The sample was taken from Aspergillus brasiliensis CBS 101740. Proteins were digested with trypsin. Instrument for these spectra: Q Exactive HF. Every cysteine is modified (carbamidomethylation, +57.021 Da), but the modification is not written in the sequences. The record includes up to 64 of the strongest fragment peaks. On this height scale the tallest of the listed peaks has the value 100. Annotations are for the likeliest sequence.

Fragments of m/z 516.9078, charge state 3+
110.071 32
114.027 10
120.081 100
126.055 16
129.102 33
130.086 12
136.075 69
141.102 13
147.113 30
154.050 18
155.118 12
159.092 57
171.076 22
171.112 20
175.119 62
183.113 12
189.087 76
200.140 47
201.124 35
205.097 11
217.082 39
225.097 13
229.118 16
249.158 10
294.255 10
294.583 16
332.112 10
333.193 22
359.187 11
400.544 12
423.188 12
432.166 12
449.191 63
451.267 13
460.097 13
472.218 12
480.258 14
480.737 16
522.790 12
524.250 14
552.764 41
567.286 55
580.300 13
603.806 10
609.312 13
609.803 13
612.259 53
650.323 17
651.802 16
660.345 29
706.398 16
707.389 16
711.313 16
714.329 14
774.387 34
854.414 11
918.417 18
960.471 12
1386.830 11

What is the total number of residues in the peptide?
13 residues long.

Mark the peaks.
imm. H: 110.07
imm. Y: 136.08
imm. W: 159.09
y1: 175.12
a2: 189.09
b2: 217.08
b3: 332.11
y5++: 359.19
y3: 451.27
y7-NH3++: 472.22
y7++: 480.74
y8++: 524.25
y9++: 552.76
y10++: 609.31
y6: 774.39
y7: 960.47

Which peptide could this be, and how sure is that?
{"SEDLGSWGHEYIR": "very high, 99%"}